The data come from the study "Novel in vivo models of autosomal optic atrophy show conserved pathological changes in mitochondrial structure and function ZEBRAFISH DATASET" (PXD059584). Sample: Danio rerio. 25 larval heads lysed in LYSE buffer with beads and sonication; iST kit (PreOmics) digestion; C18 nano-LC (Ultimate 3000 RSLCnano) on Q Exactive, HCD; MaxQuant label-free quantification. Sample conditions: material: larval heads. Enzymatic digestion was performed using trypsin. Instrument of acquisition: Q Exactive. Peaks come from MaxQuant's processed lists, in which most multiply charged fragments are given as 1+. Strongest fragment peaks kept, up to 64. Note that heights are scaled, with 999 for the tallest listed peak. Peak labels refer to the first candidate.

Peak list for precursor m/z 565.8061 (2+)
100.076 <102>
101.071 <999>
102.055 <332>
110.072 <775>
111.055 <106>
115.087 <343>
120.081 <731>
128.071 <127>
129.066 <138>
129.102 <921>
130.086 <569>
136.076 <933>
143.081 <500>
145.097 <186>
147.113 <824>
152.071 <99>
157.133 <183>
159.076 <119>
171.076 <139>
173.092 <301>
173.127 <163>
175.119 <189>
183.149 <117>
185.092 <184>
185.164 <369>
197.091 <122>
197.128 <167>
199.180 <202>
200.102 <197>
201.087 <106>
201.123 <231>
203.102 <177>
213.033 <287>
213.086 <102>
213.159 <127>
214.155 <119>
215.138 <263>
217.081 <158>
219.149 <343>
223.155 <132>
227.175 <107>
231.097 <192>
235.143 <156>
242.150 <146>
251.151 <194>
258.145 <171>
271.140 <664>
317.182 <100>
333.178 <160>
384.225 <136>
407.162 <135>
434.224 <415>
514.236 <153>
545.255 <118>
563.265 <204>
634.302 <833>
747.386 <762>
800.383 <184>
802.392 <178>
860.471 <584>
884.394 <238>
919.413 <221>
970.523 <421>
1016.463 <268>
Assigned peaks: imm(Q) (101.071); y1-H2O (129.102); y6 (634.302); y1 (147.113); y7 (747.386); b3 (271.140); y8 (860.471); y1-NH3 (130.086); b2 (143.081); y9-H2O (970.523); y4 (434.224); a2 (115.087); imm(E) (102.055); y5 (563.265); y2-H2O (258.145); y3 (333.178); b4 (384.225); y5-H2O (545.255)
Possible peptides:
* AAQLLAETGEK [99%]
Elemental formula: C48H83N13O18
Theoretical neutral mass: 1129.5979 Da
Precursor mass error: -0.2 ppm
Explained intensity: 47%
Cleavages seen: 8 of 10
From protein: Pre-B-cell leukemia homeobox interacting protein 1b isoform X1 (pbxip1b, A0AC58HGF3)
Observed mass: 1129.598 Da
Order not shown by the fragments: G9-E10